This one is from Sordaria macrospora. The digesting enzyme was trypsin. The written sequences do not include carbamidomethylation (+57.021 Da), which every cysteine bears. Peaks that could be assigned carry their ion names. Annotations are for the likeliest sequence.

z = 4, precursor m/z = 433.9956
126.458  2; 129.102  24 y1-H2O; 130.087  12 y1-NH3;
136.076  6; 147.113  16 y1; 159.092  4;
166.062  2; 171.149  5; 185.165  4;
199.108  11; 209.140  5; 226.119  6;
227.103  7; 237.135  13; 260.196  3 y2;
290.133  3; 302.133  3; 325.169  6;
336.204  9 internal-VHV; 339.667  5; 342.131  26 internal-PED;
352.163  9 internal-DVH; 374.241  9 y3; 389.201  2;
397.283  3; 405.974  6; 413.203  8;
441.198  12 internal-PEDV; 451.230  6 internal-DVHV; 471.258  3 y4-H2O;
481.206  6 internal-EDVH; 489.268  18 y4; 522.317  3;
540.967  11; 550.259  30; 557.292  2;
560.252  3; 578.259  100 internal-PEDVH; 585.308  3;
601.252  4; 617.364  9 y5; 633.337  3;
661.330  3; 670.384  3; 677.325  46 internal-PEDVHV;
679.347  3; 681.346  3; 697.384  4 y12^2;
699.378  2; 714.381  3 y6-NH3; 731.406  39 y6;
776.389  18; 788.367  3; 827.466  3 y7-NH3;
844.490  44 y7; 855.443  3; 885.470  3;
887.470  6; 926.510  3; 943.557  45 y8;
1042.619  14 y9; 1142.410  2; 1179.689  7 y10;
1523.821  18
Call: IPEDVHVVINKDNLK - secure, 99%
Modifications: none
Calculated mass: 1731.9519 Da
Bond coverage: 11 of 14
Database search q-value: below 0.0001
Species: Sordaria macrospora
Precursor neutral mass: 1731.953 Da